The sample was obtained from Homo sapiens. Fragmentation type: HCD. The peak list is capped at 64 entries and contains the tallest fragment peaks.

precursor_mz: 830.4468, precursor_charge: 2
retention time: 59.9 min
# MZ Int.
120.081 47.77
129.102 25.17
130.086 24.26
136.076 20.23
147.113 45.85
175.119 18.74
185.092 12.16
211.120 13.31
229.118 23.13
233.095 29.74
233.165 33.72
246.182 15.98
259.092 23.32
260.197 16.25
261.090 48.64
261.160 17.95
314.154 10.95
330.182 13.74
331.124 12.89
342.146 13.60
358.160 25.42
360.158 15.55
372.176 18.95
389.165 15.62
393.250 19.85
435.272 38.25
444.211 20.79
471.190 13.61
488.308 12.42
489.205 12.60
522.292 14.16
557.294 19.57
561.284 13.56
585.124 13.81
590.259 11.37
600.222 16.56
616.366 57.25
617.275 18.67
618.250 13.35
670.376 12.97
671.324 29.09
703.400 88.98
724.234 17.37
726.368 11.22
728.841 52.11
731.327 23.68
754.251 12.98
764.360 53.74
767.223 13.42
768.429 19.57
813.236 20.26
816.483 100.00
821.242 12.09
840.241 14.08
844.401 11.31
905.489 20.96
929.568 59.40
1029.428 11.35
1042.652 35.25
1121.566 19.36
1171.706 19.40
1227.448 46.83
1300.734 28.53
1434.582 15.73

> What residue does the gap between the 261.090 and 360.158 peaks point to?
Difference 99.068, in line with valine (V) (residue mass 99.068).

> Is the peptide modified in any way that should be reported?
No, there is none to report.

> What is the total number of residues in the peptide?
The peptide has 15 residues.

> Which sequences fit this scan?
EMVEELILSGADIIK
Confidence: 99%

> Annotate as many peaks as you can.
- 147.113: y1+
- 260.197: y2+
- 488.308: y4+
- 616.366: y6+
- 703.400: y7+
- 816.483: y8+
- 929.568: y9+
- 1042.652: y10+
- 1171.706: y11+
- 1300.734: y12+
- 261.090: b2+
- 360.158: b3+
- 489.205: b4+
- 618.250: b5+
- 731.327: b6+
- 129.102: y1-H2O+
- 130.086: y1-NH3+
- 342.146: b3-H2O+
- 471.190: b4-H2O+
- 233.095: a2+
- 229.118: internal-VE
- 259.092: internal-EE
- 331.124: internal-SGAD
- 358.160: internal-VEE
- 372.176: internal-EEL

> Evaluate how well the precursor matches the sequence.
Calculated m/z 830.4473 implies an error of -0.6 ppm.

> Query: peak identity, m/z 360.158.
m/z 360.158 represents b3+, namely the first 3 residues (EMV), charge 1+.